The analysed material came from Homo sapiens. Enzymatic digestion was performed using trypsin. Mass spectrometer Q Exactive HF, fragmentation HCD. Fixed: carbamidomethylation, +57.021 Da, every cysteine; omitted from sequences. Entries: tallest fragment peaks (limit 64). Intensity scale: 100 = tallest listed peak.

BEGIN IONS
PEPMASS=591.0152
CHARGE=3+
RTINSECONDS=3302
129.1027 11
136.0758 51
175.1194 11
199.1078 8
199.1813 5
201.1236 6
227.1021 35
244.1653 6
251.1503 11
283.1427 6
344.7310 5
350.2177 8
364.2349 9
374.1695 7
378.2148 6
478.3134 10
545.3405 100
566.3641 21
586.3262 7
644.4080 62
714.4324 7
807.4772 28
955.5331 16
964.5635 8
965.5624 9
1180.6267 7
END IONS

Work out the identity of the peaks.
175.12 (y1), 545.34 (y5), 644.41 (y6), 807.48 (y7), 1180.63 (y10), 478.31 (b4), 344.73 (b6++), 964.56 (b8), 199.11 (PE-CO internal), 201.12 (SI internal), 227.10 (PE internal), 251.15 (LH internal), 350.22 (VLH internal), 364.23 (LHI internal), 374.17 (PEF internal), 136.08 (Y immonium), 965.56 (b8 isotope)

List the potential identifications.
1. KVLHIPEFYVGSILR	99%

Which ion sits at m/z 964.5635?
The peak at m/z 964.5635 belongs to b8, i.e. the first 8 residues (KVLHIPEF), charge 1+.

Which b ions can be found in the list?
b4, b6 and b8.

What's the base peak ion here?
What appears at m/z 545.3405 is y5, namely the last 5 residues (GSILR), charge 1+.